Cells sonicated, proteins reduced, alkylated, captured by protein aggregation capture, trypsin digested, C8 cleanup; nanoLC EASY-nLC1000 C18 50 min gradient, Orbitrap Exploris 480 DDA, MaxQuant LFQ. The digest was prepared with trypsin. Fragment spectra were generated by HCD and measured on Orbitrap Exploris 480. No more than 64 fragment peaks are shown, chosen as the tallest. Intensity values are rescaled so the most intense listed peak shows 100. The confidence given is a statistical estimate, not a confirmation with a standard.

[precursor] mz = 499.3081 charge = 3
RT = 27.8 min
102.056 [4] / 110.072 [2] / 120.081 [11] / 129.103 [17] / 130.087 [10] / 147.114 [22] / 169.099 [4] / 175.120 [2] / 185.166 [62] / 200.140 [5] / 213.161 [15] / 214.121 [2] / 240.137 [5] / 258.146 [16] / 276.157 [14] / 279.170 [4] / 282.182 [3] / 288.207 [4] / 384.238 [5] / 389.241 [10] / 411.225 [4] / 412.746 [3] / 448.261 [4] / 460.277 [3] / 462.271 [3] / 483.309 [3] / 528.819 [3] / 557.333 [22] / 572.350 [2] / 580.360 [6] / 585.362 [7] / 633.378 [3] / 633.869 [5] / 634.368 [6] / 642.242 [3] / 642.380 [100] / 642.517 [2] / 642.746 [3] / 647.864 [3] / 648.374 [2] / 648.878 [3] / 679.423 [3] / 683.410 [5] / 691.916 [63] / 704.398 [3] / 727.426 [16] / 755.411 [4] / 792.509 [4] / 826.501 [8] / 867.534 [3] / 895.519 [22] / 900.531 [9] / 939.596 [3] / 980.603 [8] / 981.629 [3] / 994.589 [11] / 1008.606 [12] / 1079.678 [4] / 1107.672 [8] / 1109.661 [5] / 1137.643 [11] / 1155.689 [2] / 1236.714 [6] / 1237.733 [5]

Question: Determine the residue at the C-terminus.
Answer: Lysine, written K.

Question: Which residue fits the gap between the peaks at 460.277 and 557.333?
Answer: The interval measures 97.056 and matches proline (P), residue mass 97.053.

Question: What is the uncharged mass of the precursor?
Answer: 1494.902 Da = 3 × (m/z − 1.00728).

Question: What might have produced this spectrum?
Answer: IVNIRPVFPALEK [99%]

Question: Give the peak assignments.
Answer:
- 102.06: E immonium
- 120.08: F immonium
- 129.10: y1-H2O
- 130.09: y1-NH3
- 147.11: y1
- 169.10: internal PA
- 185.17: a2
- 213.16: b2
- 214.12: internal VN
- 258.15: y2-H2O
- 276.16: y2
- 279.17: y5^2
- 282.18: internal PAL
- 384.24: internal NIR
- 389.24: y3
- 411.23: internal PALE
- 460.28: y4
- 483.31: internal VNIR
- 528.82: y9^2
- 557.33: y5
- 585.36: y10^2
- 633.38: y11-H2O^2
- 633.87: y11-NH3^2
- 634.37: y11-NH3^2 iso1
- 642.38: y11^2
- 683.41: y12-NH3^2
- 691.92: y12^2
- 704.40: y6
- 792.51: b7
- 900.53: y8
- 1079.68: a10
- 1107.67: b10

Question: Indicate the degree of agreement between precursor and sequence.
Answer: Using the theoretical m/z of 499.3047, one obtains an error of +6.8 ppm.